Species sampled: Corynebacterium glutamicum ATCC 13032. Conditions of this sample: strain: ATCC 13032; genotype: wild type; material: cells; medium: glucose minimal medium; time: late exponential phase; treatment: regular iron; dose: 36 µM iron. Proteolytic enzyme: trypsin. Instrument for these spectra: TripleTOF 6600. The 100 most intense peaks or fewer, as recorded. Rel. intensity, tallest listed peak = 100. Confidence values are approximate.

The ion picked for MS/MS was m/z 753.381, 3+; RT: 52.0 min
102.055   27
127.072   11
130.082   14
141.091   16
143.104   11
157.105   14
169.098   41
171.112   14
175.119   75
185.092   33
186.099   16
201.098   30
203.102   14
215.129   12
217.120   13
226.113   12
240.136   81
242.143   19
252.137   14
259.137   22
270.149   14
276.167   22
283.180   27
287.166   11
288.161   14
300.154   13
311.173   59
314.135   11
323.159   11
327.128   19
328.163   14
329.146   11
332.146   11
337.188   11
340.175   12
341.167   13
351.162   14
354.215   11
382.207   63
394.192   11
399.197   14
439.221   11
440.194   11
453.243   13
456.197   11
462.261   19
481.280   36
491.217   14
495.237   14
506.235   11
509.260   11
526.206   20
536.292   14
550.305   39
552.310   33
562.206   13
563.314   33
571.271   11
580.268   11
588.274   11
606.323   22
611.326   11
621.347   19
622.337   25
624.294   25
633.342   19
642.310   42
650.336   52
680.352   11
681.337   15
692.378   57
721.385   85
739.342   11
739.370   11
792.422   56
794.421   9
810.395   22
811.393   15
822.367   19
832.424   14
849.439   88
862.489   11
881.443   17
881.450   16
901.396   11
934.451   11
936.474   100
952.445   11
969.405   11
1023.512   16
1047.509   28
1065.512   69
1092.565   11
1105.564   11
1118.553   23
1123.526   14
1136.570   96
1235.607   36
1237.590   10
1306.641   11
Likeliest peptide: TTEPAAAPAAAAVAESGAASTSVTR (confidence 99%)
PTMs: none
Molecular formula: C93H156N28O37
Bonds covered: 20 of 24
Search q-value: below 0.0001
Source protein: Phosphotransferase system, fructose-specific IIC component (Cgl1936, Q8NP80)
Organism: Corynebacterium glutamicum
Measured neutral mass: 2257.121 Da
Ion assignments: 175.119 = y1, 276.167 = y2, 462.261 = y4, 563.314 = y5, 650.336 = y6, 721.385 = y7, 792.422 = y8, 849.439 = y9, 936.474 = y10, 1065.512 = y11, 1136.570 = y12, 1235.607 = y13, 1306.641 = y14, 203.102 = b2, 332.146 = b3, 571.271 = b6, 642.310 = b7, 739.370 = b8, 810.395 = b9, 881.443 = b10, 1023.512 = b12, 259.137 = y2-NH3, 832.424 = y9-NH3, 1047.509 = y11-H2O, 1118.553 = y12-H2O, 680.352 = y15-H2O++, 185.092 = b2-H2O, 314.135 = b3-H2O, 624.294 = b7-H2O, 934.451 = b11-H2O, 169.098 = int. PA, 171.112 = int. AV, 240.136 = int. PAA, 300.154 = int. VAE, 311.173 = int. PAAA, 382.207 = int. PAAAA, 481.280 = int. PAAAAV, 102.055 = E immonium, 811.393 = b9 isotope